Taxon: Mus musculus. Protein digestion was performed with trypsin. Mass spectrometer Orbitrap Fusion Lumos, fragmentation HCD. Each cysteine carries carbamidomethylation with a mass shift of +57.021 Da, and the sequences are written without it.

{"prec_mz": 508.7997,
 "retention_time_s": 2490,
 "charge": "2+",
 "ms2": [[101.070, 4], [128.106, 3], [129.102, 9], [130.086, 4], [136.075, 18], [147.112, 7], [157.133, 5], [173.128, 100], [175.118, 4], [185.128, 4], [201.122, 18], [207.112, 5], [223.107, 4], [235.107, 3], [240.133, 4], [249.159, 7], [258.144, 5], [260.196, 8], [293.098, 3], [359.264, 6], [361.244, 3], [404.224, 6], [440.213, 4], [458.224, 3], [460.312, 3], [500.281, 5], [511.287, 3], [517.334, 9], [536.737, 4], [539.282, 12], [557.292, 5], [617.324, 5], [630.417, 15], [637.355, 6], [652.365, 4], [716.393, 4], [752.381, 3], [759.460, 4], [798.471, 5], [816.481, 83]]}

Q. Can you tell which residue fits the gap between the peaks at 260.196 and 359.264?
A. With a residue mass of 99.068, valine (V) matches the gap of 99.068.

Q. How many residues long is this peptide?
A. 10 residues.

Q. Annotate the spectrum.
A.
ion	m/z
y1+	147.11
y2+	260.20
y3+	359.26
y4+	460.31
y5+	517.33
y6+	630.42
y7+	759.46
y8+	816.48
b2+	201.12
b3+	258.14
b6+	557.29
y1-H2O+	129.10
y1-NH3+	130.09
y8-H2O+	798.47
b3-H2O+	240.13
b6-H2O+	539.28
a2+	173.13

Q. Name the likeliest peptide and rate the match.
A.
1. TVGELGTVLK [99%]

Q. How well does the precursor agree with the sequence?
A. The theoretical m/z is 508.8030, which gives an error of -6.4 ppm.